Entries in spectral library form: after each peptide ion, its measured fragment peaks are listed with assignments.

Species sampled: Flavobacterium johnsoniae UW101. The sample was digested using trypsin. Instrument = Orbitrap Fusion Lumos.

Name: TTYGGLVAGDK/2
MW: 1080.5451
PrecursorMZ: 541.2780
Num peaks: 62
104.334 31
106.398 37
111.597 33
112.036 38
112.075 64
114.521 30
119.637 37
120.080 116
123.588 36
129.058 36
129.102 251 y(1)-H2O
130.066 34
130.086 458 y(1)-NH3
130.836 35
135.569 43
136.075 707 imm. Y
137.723 37
138.333 40
141.971 43
144.979 39
147.112 122 y(1)
150.453 43
157.097 276
159.075 57
169.097 58
175.107 553 a(2)
175.118 83
184.074 48
185.092 128 b(2)-H2O
197.128 78
200.139 184
201.123 60
203.102 415 b(2)
204.134 77
207.252 51
214.525 45
218.807 55
228.134 171 int(GGL)
231.113 45
237.123 154
242.149 56
248.356 54
252.251 47
276.134 76
285.135 58
319.161 194 y(3)
363.203 94
374.202 53
390.197 407 y(4)
462.270 78
489.266 221 y(5)
505.739 58
510.261 101
590.336 53
602.346 100 y(6)
659.371 221 y(7)
716.393 876 y(8)
769.371 126
788.388 110
840.407 159
852.385 116
879.455 999 y(9)
Probability: 99%

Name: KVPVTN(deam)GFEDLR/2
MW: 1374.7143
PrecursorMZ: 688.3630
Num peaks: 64
129.102 999
136.075 171
147.112 68
155.081 34
169.126 48
169.133 601 int(VP-CO)
171.076 58
175.118 124 y(1)
178.218 59
183.149 67
187.071 64
197.128 348 int(VP)
200.139 60
201.122 54 int(VT)
207.112 223
210.159 67 b(2)-H2O
211.144 51 b(2)-NH3
212.102 44
216.097 73
227.101 40
228.170 91 b(2)
233.128 37
235.107 84
254.149 39
261.123 46
288.202 705 y(2)
292.129 100
298.176 100 int(PVT)
299.173 39
303.108 33
303.213 73
322.118 35
346.545 35
350.133 34
403.230 70 y(3)
413.203 65 int(PVTN(deam))
478.246 40 b(9)-H2O 2+
536.231 37
550.236 37
566.279 54
570.299 35
574.781 193 y(10) 2+
575.283 237 y(10) 2+ 13C
596.826 36
625.310 37
641.336 89
695.375 34
736.361 470 y(6)
740.354 43
742.386 53
775.406 123
811.440 76
851.386 211 y(7)
861.364 84
952.435 920 y(8)
955.487 139 b(9)-H2O
1051.505 121 y(9)
1052.507 127 y(9) 13C
1088.521 42 b(10)
1130.543 40 y(10)-H2O
1143.553 44
1148.555 735 y(10)
1149.557 806 y(10) 13C
1248.631 57
Probability: 99%

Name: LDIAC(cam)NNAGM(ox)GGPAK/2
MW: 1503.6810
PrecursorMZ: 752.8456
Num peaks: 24
129.102 361 y(1)-H2O
135.951 202
144.252 234
147.112 264 y(1)
169.243 225
178.209 238
181.155 214
201.123 368 a(2)
229.118 626 b(2)
233.638 241
235.339 237
342.201 455 b(3)
429.244 578 y(5)
633.297 332 y(7)
704.340 461 y(8)
868.426 537 y(10)-CH4SO
932.423 568 y(10)
979.188 329
983.491 296
1028.455 811 y(11)-CH4SO
1075.423 336 y(11)-NH3
1092.455 607 y(11)
1099.490 432 y(12)-CH4SO
1163.488 999 y(12)
Probability: 99%